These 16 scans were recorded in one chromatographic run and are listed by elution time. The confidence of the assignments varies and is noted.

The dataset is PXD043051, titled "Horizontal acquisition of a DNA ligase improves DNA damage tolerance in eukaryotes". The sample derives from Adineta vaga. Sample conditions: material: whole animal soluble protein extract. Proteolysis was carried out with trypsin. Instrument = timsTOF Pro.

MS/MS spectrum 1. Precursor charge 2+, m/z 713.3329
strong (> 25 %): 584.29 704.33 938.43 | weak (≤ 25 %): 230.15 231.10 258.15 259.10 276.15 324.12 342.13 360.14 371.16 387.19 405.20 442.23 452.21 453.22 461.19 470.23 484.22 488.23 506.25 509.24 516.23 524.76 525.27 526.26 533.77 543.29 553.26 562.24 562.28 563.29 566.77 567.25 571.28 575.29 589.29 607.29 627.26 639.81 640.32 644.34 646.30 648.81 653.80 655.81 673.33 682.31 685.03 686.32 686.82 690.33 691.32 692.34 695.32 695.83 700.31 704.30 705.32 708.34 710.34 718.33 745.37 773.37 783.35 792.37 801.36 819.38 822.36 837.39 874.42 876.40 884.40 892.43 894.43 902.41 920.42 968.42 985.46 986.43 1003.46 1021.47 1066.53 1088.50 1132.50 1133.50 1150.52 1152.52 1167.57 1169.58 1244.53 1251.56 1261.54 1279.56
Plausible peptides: no peptide assigned
Neutral mass: 1424.651 Da

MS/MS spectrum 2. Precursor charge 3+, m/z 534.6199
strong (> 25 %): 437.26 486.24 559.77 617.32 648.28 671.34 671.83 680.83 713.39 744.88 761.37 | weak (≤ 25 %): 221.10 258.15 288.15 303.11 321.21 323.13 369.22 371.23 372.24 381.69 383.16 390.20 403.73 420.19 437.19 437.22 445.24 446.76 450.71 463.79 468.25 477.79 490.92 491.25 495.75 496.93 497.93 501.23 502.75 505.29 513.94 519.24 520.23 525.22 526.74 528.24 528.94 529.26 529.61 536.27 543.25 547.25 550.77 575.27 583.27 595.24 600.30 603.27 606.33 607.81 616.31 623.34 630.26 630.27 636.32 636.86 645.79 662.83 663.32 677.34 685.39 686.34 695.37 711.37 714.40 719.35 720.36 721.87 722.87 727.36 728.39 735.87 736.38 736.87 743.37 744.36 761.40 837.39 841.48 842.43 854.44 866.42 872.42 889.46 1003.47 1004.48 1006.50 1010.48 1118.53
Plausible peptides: no confident match
Neutral mass: 1600.838 Da

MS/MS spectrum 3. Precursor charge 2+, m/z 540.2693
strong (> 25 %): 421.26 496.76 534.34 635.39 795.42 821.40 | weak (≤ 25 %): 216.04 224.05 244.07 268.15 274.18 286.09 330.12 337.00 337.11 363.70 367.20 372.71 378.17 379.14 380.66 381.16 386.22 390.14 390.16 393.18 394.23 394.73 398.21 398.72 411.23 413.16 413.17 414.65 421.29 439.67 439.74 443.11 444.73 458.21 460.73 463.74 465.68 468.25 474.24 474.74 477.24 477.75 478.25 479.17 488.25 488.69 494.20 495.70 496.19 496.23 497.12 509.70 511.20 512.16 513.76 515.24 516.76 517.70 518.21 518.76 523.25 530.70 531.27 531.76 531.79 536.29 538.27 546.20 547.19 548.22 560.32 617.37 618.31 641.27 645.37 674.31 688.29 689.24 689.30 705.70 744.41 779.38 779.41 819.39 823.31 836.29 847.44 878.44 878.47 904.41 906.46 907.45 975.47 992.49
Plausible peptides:
* SNT[Dehydrated]C[Carbamidomethyl]TIFVR (90%)
Precursor mass error: +1.0 ppm; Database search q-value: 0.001; Neutral mass: 1078.524 Da
Assigned peaks: 274.18 [y2], 421.26 [y3], 534.34 [y4], 635.39 [y5], 795.42 [y6], 398.21 [y6++], 878.47 [y7], 439.74 [y7++], 992.49 [y8], 496.76 [y8++], 546.20 [b5], 617.37 [y5-H2O], 975.47 [y8-NH3], 488.25 [y8-NH3++], 641.27 [b6-H2O], 531.27 [parent-H2O++], 531.76 [parent-NH3++], 244.07 [int. T[Dehydrated]C[Carbamidomethyl]], 458.21 [int. T[Dehydrated]C[Carbamidomethyl]TI]

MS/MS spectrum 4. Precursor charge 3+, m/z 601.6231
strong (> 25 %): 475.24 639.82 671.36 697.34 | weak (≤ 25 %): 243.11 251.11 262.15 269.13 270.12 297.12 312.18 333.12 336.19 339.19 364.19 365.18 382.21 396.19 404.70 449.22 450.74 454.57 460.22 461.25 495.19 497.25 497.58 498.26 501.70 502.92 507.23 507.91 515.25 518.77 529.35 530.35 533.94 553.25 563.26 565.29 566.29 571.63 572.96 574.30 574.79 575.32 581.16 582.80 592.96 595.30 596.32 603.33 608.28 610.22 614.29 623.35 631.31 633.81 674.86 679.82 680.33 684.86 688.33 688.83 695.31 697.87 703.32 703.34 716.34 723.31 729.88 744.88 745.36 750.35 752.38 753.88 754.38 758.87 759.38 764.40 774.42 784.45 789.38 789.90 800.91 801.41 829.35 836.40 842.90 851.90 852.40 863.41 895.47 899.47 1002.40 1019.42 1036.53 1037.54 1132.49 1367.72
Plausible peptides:
* [Glu->pyro-Glu]-ENAIDNQHDLPVYHR (70%)
Neutral mass: 1801.847 Da
Assigned peaks: 312.18 [y2], 475.24 [y3], 671.36 [y5], 336.19 [y5++], 784.45 [y6], 899.47 [y7], 1036.53 [y8], 518.77 [y8++], 582.80 [y9++], 639.82 [y10++], 697.34 [y11++], 753.88 [y12++], 502.92 [y12+++], 297.12 [b3], 1019.42 [b9], 1132.49 [b10], 631.31 [y10-NH3++], 688.33 [y11-H2O++], 688.83 [y11-NH3++], 745.36 [y12-NH3++], 1002.40 [b9-NH3], 501.70 [b9-NH3++], 269.13 [a3], 243.11 [int. NQ], 495.19 [int. DNQH], 497.25 [int. PVYH], 754.38 [y12++ isotope], 1037.54 [y8 isotope]

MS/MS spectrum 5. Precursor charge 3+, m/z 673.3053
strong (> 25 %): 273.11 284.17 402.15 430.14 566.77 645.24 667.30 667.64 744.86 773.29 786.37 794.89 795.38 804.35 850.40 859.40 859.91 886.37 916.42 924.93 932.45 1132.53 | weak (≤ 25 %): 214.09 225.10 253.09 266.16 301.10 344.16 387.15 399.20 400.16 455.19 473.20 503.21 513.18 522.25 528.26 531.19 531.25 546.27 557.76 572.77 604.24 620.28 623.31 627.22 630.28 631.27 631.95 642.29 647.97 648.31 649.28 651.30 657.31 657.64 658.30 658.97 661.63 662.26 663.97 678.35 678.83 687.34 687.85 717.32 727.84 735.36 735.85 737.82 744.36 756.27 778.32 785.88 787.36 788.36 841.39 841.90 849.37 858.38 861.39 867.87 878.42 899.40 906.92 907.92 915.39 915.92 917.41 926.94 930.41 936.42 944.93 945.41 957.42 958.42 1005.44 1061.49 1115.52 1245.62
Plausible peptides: not identified
Neutral mass: 2016.894 Da

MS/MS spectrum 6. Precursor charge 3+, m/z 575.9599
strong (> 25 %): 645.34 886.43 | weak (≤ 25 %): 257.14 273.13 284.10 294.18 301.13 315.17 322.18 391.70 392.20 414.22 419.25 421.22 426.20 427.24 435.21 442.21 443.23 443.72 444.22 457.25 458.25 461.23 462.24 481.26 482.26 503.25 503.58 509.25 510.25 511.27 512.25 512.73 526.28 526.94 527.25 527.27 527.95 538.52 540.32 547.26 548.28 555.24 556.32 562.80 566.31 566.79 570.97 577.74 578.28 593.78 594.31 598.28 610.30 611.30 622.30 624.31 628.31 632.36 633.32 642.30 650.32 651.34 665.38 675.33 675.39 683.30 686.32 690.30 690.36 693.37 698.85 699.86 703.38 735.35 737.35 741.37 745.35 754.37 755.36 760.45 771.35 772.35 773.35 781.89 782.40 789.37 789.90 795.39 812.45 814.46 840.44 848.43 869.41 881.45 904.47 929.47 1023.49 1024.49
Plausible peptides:
* FVT[Dehydrated]PIYHPNVDEQGK (85%)
Precursor mass error: +3.3 ppm; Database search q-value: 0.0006; Neutral mass: 1724.858 Da
Assigned peaks: 461.23 [y4], 675.33 [y6], 789.37 [y7], 886.43 [y8], 443.72 [y8++], 1023.49 [y9], 512.25 [y9++], 593.78 [y10++], 650.32 [y11++], 698.85 [y12++], 789.90 [y14++], 526.94 [y14+++], 427.24 [b4], 540.32 [b5], 703.38 [b6], 840.44 [b7], 526.28 [b9++], 633.32 [b11++], 315.17 [y3-NH3], 443.23 [y4-H2O], 771.35 [y7-H2O], 772.35 [y7-NH3], 869.41 [y8-NH3], 435.21 [y8-NH3++], 503.25 [y9-H2O++], 566.79 [b10-H2O++], 624.31 [b11-H2O++], 675.39 [a6], 812.45 [a7], 294.18 [int. T[Dehydrated]PI], 414.22 [int. IYH], 426.20 [int. PNVD], 511.27 [int. PIYH], 555.24 [int. PNVDE], 683.30 [int. PNVDEQ], 444.22 [y8++ isotope], 1024.49 [y9 isotope]

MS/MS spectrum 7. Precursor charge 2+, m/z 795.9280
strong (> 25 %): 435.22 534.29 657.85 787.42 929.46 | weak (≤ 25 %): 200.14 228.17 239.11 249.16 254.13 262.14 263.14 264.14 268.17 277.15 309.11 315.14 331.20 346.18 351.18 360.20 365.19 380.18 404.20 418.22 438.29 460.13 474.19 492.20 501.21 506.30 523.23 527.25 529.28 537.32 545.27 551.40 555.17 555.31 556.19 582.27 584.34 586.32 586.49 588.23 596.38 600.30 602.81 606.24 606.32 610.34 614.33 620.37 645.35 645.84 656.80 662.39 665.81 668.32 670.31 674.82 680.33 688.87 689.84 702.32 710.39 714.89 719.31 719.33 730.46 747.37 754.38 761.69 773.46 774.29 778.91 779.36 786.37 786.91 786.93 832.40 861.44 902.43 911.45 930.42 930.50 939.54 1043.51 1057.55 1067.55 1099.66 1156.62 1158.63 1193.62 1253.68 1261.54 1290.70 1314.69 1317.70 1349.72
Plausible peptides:
* YLSAVKPILNDDN[Deamidated]K (98%)
Precursor mass error: +7.1 ppm; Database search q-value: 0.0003; Neutral mass: 1589.841 Da
Assigned peaks: 262.14 [y2], 492.20 [y4], 606.24 [y5], 719.31 [y6], 832.40 [y7], 929.46 [y8], 1057.55 [y9], 529.28 [y9++], 1156.62 [y10], 614.33 [y11++], 1314.69 [y12], 657.85 [y12++], 277.15 [b2], 435.22 [b4], 534.29 [b5], 662.39 [b6], 1099.66 [b10], 474.19 [y4-H2O], 588.23 [y5-H2O], 911.45 [y8-H2O], 645.35 [b6-NH3], 249.16 [a2], 506.30 [a5], 786.91 [parent-H2O++], 787.42 [parent-NH3++], 228.17 [int. VK], 460.13 [int. NDDN[Deamidated]]

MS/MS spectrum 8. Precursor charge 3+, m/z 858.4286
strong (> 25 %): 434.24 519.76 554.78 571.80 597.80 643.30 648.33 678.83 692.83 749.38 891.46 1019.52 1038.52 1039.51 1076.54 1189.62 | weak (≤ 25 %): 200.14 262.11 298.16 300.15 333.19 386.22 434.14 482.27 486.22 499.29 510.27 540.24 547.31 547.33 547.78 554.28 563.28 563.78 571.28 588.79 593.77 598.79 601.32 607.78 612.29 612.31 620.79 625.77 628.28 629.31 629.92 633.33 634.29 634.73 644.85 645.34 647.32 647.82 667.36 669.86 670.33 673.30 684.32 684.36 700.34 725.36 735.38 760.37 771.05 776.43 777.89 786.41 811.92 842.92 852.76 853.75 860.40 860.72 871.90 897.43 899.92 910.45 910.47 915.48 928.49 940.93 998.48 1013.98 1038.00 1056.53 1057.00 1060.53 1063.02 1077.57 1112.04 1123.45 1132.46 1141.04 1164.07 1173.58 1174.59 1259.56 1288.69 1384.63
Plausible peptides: none found
Neutral mass: 2572.264 Da

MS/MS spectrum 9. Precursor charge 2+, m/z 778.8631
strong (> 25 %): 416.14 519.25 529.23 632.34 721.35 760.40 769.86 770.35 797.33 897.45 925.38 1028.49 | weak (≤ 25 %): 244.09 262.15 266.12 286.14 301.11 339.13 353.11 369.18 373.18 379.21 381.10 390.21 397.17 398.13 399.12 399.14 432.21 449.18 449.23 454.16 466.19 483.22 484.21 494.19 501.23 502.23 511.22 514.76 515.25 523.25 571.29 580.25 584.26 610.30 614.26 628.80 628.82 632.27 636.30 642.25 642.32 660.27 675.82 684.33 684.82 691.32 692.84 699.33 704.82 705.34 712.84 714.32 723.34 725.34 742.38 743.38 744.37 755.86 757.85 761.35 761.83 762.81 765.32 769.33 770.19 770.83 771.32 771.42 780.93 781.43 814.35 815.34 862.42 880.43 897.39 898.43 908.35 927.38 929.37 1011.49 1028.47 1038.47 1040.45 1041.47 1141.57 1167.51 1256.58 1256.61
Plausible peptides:
* N[Deamidated]GQDIMHQIEQSR (99%)
Precursor mass error: +4.3 ppm; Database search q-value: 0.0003; Neutral mass: 1555.712 Da
Assigned peaks: 262.15 [y2], 390.21 [y3], 519.25 [y4], 632.34 [y5], 760.40 [y6], 897.45 [y7], 449.23 [y7++], 1028.49 [y8], 514.76 [y8++], 1141.57 [y9], 571.29 [y9++], 1256.61 [y10], 628.80 [y10++], 692.84 [y11++], 721.35 [y12++], 301.11 [b3], 416.14 [b4], 529.23 [b5], 660.27 [b6], 797.33 [b7], 925.38 [b8], 1038.47 [b9], 1167.51 [b10], 584.26 [b10++], 373.18 [y3-NH3], 502.23 [y4-NH3], 742.38 [y6-H2O], 743.38 [y6-NH3], 880.43 [y7-NH3], 684.33 [y11-NH3++], 712.84 [y12-NH3++], 398.13 [b4-H2O], 399.12 [b4-NH3], 511.22 [b5-H2O], 642.25 [b6-H2O], 908.35 [b8-NH3], 501.23 [a5], 632.27 [a6], 769.33 [a7], 897.39 [a8], 769.86 [parent-H2O++], 770.35 [parent-NH3++], 244.09 [int. QD], 379.21 [int. HQI]

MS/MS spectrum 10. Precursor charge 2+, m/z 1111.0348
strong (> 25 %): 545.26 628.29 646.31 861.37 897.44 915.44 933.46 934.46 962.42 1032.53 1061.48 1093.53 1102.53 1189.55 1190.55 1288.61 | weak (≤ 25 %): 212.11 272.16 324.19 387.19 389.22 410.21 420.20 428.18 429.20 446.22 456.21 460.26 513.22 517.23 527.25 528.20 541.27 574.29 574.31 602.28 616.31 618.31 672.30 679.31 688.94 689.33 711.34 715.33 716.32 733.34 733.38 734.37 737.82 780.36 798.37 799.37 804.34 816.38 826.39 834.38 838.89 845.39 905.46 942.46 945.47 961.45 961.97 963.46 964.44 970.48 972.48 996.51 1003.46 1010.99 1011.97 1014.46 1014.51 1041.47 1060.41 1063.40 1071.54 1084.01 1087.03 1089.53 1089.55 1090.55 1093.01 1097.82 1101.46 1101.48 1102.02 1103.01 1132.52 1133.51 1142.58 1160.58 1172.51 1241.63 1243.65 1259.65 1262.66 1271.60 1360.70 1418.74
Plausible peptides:
* EAVSSATSTVVGAVTGDN[Deamidated]NANQK (80%)
* EAVSSATSTVVGAVTGDNN[Deamidated]ANQK (15%)
Positional isomers that this scan does not fully resolve.
Neutral mass: 2220.055 Da
Assigned peaks (top candidate): 389.22 [y3], 460.26 [y4], 574.29 [y5], 689.33 [y6], 804.34 [y7], 861.37 [y8], 962.42 [y9], 1061.48 [y10], 1132.52 [y11], 1189.55 [y12], 1288.61 [y13], 961.45 [y20++], 1010.99 [y21++], 387.19 [b4], 545.26 [b6], 646.31 [b7], 733.34 [b8], 834.38 [b9], 933.46 [b10], 1032.53 [b11], 1089.55 [b12], 1160.58 [b13], 1259.65 [b14], 1360.70 [b15], 672.30 [y6-NH3], 1172.51 [y12-NH3], 1271.60 [y13-NH3], 456.21 [b5-H2O], 527.25 [b6-H2O], 628.29 [b7-H2O], 715.33 [b8-H2O], 816.38 [b9-H2O], 915.44 [b10-H2O], 1014.51 [b11-H2O], 1071.54 [b12-H2O], 1142.58 [b13-H2O], 1241.63 [b14-H2O], 272.16 [a3], 618.31 [a7], 905.46 [a10], 1102.02 [parent-H2O++], 1102.53 [parent-NH3++], 1190.55 [y12 isotope]

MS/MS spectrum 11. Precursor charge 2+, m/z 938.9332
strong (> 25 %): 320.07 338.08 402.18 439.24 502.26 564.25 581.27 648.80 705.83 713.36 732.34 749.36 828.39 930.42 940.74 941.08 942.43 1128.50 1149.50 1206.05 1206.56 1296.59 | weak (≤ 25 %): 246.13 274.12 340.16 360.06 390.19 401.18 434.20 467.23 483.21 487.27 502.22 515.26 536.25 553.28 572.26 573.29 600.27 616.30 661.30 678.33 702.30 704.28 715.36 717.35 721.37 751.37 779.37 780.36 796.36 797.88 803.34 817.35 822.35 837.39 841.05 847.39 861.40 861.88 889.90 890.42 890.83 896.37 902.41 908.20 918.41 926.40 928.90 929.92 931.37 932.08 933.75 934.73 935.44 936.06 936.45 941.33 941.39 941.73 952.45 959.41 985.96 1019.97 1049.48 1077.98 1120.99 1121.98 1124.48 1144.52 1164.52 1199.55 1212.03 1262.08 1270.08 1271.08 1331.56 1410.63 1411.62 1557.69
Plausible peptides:
* VGYFNPAWNDPNPT[Formyl]EK (85%)
Precursor mass error: +4.8 ppm; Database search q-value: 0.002; Neutral mass: 1875.852 Da
Assigned peaks: 502.26 [y4], 616.30 [y5], 713.36 [y6], 828.39 [y7], 942.43 [y8], 1128.50 [y9], 1199.55 [y10], 600.27 [y10++], 1296.59 [y11], 648.80 [y11++], 1410.63 [y12], 705.83 [y12++], 1557.69 [y13], 779.37 [y13++], 467.23 [b4], 581.27 [b5], 678.33 [b6], 749.36 [b7], 935.44 [b8], 1049.48 [b9], 1164.52 [b10], 564.25 [b5-NH3], 661.30 [b6-NH3], 732.34 [b7-NH3], 918.41 [b8-NH3], 439.24 [a4], 721.37 [a7], 929.92 [parent-H2O++], 930.42 [parent-NH3++], 1411.62 [y12 isotope]

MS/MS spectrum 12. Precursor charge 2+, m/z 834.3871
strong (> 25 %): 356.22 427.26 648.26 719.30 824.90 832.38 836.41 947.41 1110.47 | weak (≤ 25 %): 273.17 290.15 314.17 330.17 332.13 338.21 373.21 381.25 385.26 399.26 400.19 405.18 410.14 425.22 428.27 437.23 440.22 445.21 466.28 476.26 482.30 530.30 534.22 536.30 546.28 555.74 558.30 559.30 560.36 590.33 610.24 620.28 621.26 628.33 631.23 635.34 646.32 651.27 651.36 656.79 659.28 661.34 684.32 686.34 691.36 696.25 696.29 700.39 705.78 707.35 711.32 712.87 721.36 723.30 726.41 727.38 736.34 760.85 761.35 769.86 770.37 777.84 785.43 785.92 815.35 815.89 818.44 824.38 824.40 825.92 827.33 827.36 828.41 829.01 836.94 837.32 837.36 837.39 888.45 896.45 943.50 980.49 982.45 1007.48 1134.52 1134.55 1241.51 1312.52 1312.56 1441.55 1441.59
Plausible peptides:
* IIEAMYDLANEDDR (75%)
Neutral mass: 1666.760 Da
Assigned peaks: 290.15 [y2], 405.18 [y3], 534.22 [y4], 648.26 [y5], 719.30 [y6], 832.38 [y7], 947.41 [y8], 1110.47 [y9], 555.74 [y9++], 1241.51 [y10], 621.26 [y10++], 1312.56 [y11], 656.79 [y11++], 1441.59 [y12], 777.84 [y13++], 356.22 [b3], 427.26 [b4], 558.30 [b5], 721.36 [b6], 1134.55 [b10], 631.23 [y5-NH3], 815.35 [y7-NH3], 338.21 [b3-H2O], 399.26 [a4], 530.30 [a5], 314.17 [int. IEA], 332.13 [int. EAM], 410.14 [int. MYD], 445.21 [int. IEAM]

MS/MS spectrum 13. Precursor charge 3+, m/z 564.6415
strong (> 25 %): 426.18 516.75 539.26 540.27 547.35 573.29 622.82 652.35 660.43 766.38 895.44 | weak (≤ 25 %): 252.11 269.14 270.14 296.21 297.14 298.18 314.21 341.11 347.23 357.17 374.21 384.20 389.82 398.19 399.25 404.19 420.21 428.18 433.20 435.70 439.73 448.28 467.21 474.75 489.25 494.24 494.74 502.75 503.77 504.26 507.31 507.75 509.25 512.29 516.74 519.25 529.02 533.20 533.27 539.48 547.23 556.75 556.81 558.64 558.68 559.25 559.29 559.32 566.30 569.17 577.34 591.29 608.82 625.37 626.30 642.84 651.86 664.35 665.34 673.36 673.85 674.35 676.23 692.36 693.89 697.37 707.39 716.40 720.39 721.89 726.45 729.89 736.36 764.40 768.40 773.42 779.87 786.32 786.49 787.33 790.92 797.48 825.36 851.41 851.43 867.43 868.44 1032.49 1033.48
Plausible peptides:
* QWE[Dehydrated]LLNEHIVTLSK (75%)
* QWELLNE[Dehydrated]HIVTLSK (10%)
Positional isomers that this scan does not fully resolve.
Neutral mass: 1690.903 Da
Assigned peaks (top candidate): 347.23 [y3], 448.28 [y4], 547.35 [y5], 660.43 [y6], 797.48 [y7], 399.25 [y7++], 577.34 [y10++], 426.18 [b3], 539.26 [b4], 652.35 [b5], 766.38 [b6], 895.44 [b7], 1032.49 [b8], 516.75 [b8++], 573.29 [b9++], 622.82 [b10++], 729.89 [b12++], 773.42 [b13++], 512.29 [y9-NH3++], 625.37 [y11-NH3++], 297.14 [b2-H2O], 507.75 [b8-H2O++], 664.35 [b11-H2O++], 764.40 [b13-H2O++], 398.19 [a3], 558.64 [parent-H2O+++], 314.21 [int. IVT]

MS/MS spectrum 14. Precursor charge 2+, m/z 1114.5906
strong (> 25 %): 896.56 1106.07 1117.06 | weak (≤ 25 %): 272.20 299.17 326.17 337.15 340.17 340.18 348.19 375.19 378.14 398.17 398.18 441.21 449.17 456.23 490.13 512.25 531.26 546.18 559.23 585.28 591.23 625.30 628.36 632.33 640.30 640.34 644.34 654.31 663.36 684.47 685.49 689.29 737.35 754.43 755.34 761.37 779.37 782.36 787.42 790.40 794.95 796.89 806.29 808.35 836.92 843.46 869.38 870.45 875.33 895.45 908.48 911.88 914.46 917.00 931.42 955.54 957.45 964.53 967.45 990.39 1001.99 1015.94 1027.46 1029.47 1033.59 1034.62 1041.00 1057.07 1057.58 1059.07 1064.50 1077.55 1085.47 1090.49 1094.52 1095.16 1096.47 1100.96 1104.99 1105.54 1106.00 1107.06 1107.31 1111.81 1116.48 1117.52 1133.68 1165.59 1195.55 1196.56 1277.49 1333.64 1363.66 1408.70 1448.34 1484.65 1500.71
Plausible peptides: unknown
Neutral mass: 2227.167 Da

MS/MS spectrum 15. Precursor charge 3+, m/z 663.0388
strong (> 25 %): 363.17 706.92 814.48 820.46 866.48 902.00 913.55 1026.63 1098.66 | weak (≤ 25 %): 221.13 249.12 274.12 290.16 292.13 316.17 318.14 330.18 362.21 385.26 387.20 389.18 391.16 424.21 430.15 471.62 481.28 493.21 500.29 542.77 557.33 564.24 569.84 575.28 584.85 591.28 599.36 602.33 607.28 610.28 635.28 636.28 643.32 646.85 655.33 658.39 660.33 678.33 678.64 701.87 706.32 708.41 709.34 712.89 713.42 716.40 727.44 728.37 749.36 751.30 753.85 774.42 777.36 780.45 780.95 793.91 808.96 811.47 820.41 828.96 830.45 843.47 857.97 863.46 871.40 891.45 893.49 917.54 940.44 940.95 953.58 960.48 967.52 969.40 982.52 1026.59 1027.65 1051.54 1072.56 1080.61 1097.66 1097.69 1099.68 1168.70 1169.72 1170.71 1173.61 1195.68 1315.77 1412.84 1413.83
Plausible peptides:
* AIAN[Deamidated]GFPFAAIVTRPEIAK (99%)
Precursor mass error: +0.4 ppm; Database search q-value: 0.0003; Neutral mass: 1986.095 Da
Assigned peaks: 557.33 [y5], 713.42 [y6], 814.48 [y7], 913.55 [y8], 1026.63 [y9], 1097.66 [y10], 1168.70 [y11], 584.85 [y11++], 1315.77 [y12], 658.39 [y12++], 1412.84 [y13], 706.92 [y13++], 780.45 [y14++], 808.96 [y15++], 866.48 [y16++], 902.00 [y17++], 575.28 [b6], 857.97 [y16-NH3++], 387.20 [int. PFAA], 391.16 [int. AN[Deamidated]GF], 500.29 [int. PFAAI], 780.95 [y14++ isotope]

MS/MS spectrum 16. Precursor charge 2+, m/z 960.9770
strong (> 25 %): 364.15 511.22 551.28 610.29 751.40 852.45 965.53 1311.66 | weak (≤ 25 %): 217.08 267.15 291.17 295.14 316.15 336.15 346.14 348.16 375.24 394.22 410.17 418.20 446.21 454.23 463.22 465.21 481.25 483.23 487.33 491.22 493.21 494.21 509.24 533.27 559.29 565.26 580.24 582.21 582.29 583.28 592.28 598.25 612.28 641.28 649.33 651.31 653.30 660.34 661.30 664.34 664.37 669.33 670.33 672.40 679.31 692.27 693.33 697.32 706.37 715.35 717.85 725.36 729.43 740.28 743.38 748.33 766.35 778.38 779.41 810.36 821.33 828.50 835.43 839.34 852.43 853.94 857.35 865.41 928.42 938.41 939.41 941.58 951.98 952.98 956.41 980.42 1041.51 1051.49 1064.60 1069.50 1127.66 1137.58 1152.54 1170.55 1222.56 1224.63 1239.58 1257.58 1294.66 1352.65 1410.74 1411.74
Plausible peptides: unidentified
Neutral mass: 1919.939 Da